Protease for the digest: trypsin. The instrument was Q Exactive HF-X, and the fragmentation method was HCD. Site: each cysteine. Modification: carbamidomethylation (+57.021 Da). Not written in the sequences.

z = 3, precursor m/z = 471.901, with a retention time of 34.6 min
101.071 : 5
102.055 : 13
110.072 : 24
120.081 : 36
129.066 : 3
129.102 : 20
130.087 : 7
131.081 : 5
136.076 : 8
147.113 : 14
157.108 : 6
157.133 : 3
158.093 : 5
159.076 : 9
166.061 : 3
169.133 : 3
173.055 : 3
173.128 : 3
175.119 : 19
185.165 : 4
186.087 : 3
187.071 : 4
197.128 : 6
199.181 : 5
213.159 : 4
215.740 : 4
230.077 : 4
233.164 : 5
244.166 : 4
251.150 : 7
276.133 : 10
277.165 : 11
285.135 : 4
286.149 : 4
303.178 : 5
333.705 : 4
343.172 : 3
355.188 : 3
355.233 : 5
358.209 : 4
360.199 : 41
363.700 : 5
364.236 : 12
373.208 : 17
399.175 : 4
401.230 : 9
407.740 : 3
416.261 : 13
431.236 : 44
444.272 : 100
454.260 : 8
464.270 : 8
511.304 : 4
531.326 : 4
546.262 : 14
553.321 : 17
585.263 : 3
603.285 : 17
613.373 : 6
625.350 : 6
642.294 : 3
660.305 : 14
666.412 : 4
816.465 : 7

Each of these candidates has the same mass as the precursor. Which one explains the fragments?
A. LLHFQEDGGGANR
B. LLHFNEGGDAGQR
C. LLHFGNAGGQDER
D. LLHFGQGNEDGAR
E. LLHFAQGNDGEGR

Option B, LLHFNEGGDAGQR. Tally of matched b and y ions: 4 for A, 10 for B, 3 for C, 4 for D and 3 for E.

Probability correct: 99%
Peak labels:
- 431.236: y(4)
- 360.199: y(3)
- 120.081: imm. F
- 110.072: imm. H
- 175.119: y(1)
- 603.285: y(6)
- 660.305: y(7)
- 546.262: y(5)
- 102.055: imm. E
- 364.236: b(3)
- 625.350: b(5)
- 157.108: y(1)-H2O
- 199.181: a(2)
- 303.178: y(2)
- 101.071: imm. Q
- 158.093: y(1)-NH3
- 511.304: b(4)
- 399.175: internal HFN
- 286.149: y(2)-NH3
- 230.077: internal GGD
- 642.294: y(7)-H2O
- 343.172: y(3)-NH3